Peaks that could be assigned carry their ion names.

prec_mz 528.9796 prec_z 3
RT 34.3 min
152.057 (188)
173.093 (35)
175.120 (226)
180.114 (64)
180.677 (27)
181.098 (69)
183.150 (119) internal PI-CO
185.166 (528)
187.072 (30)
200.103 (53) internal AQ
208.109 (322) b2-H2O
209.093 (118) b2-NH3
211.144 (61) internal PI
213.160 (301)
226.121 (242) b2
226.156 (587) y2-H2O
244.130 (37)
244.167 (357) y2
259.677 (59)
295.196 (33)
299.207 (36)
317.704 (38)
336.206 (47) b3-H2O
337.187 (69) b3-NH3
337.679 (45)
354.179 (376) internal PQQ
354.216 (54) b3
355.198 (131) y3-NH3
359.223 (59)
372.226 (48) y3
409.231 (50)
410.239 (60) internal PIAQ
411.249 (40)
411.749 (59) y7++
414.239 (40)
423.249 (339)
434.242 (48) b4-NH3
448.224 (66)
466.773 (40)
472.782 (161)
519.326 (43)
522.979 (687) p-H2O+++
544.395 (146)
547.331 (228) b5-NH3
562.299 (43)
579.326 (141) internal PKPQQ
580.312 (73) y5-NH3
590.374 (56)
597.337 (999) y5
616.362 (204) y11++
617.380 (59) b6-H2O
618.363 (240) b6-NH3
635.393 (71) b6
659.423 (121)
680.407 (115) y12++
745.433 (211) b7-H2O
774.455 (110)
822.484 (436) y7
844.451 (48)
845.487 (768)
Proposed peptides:
  QPKPIAQPKPQQPK, probability 0.99
Modifications: none | Chemical formula: C72H121N21O19 | Bond coverage: 7 of 13 | Protein match: peptidoglycan glycosyltransferase (SPO3725, Q5LM39) | Protein's organism: Ruegeria pomeroyi | Residues whose order the peaks leave open: Q1-P2, P4-A6, P8-K9, P10-Q11, P13-K14

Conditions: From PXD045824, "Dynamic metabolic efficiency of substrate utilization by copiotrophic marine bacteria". Species in the dataset: Alteromonas macleodii and Ruegeria pomeroyi DSS-3. Digest: trypsin. For these measurements the instrument was Orbitrap Fusion.